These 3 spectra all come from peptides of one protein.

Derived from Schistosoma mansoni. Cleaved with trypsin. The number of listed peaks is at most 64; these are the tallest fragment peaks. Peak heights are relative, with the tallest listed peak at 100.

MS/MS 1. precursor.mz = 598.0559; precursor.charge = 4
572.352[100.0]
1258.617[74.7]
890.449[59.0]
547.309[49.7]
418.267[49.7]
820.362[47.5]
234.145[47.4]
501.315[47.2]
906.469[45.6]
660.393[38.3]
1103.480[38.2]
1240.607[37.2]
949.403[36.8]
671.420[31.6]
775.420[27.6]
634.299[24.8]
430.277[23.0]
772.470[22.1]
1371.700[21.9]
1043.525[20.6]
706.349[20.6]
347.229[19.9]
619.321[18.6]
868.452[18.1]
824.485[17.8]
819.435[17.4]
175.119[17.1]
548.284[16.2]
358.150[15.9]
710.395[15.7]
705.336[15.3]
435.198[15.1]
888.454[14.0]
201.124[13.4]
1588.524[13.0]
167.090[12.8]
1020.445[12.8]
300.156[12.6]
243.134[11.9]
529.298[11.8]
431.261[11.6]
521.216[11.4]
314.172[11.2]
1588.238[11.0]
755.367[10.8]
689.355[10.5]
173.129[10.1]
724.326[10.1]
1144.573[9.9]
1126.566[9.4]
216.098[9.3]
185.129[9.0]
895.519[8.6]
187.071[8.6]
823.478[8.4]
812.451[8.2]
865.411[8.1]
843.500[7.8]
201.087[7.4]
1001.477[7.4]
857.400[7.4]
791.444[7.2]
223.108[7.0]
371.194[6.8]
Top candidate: YRDLASLSHTNLQDDLEALSK [99%]
Matched peaks: {"b11": 1258.617, "y8": 890.449, "y5": 547.309, "y4": 418.267, "y2": 234.145, "b8": 906.469, "y6": 660.393, "b11-H2O": 1240.607, "y7": 775.420, "b12": 1371.700, "b9": 1043.525, "b6": 706.349, "y3": 347.229, "b5": 619.321, "b7": 819.435, "b4": 548.284, "b3": 435.198, "b8-H2O": 888.454, "y4-NH3^2+": 201.124, "int. DLA": 300.156, "int. LE": 243.134, "y5-H2O": 529.298, "int. LEA": 314.172, "b10": 1144.573, "b10-H2O": 1126.566, "int. TN": 216.098, "int. LA": 185.129, "b15^2+": 865.411, "int. EA": 201.087, "y9-NH3": 1001.477, "a7": 791.444}

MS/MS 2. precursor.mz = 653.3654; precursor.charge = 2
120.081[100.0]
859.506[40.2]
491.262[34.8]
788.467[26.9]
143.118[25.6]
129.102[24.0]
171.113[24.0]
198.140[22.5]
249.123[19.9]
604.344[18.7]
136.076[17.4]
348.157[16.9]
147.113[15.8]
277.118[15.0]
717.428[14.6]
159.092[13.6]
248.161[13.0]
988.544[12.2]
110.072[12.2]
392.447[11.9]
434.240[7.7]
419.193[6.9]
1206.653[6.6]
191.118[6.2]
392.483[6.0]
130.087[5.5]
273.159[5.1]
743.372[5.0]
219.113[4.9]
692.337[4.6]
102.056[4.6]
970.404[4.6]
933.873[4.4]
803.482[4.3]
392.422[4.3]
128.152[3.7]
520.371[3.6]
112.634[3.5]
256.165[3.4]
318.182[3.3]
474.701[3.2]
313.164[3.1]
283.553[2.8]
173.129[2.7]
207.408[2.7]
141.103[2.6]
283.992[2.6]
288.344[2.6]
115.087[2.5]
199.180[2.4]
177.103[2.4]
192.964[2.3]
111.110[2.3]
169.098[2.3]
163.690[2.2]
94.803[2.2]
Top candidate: VAFEAALIGWTK [99%]
Matched peaks: {"imm. F": 120.081, "y8": 859.506, "y4": 491.262, "y7": 788.467, "a2": 143.118, "y1-H2O": 129.102, "b2": 171.113, "int. FE-CO": 249.123, "y5": 604.344, "int. AFE": 348.157, "y1": 147.113, "int. FE": 277.118, "y6": 717.428, "imm. W": 159.092, "y2": 248.161, "y9": 988.544, "y3": 434.240, "int. AFEA": 419.193, "y11": 1206.653, "int. AF-CO": 191.118, "y1-NH3": 130.087, "int. AF": 219.113, "imm. E": 102.056, "int. AAL": 256.165, "b3": 318.182}

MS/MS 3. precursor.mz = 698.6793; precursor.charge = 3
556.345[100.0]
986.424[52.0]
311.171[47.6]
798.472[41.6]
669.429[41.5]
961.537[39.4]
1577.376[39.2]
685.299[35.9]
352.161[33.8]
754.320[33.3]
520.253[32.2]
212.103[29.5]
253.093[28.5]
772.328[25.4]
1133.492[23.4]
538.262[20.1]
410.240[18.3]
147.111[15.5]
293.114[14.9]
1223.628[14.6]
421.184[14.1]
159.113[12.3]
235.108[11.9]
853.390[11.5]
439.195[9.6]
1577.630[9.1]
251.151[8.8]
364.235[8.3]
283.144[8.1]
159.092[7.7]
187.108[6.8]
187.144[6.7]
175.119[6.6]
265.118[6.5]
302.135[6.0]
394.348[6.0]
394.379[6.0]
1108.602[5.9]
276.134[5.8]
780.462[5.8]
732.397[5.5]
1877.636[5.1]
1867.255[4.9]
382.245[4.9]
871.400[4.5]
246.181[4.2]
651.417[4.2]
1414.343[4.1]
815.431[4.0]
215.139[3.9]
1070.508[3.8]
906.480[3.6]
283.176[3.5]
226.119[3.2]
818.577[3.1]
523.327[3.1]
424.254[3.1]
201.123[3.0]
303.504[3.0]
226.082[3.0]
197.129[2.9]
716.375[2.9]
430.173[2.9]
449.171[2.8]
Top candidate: DHVSVM(+15.99)SVDFYELPNVVK [99%]
Matched peaks: {"y5": 556.345, "b9": 986.424, "int. PNV": 311.171, "y7": 798.472, "y6": 669.429, "y8": 961.537, "b6": 685.299, "b3": 352.161, "b7-H2O": 754.320, "b5-H2O": 520.253, "int. PN": 212.103, "b2": 253.093, "b7": 772.328, "b10": 1133.492, "b5": 538.262, "int. PNVV": 410.240, "y1": 147.111, "int. YE": 293.114, "y10": 1223.628, "b4-H2O": 421.184, "int. VS-CO": 159.113, "b8-H2O": 853.390, "b4": 439.195, "int. VS": 187.108, "int. YE-CO": 265.118, "int. SVD": 302.135, "y9": 1108.602, "y7-H2O": 780.462, "b8": 871.400, "y2": 246.181, "int. LPNV": 424.254, "int. M(+15.99)SVD": 449.171}

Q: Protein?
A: MICOS complex subunit MIC60 (A0A3Q0KGG3).

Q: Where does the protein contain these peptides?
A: DHVSVMSVDFYELPNVVK (168-185), YRDLASLSHTNLQDDLEALSK (312-332), VAFEAALIGWTK (469-480).

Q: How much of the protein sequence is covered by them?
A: Coverage 7% (51/746 residues).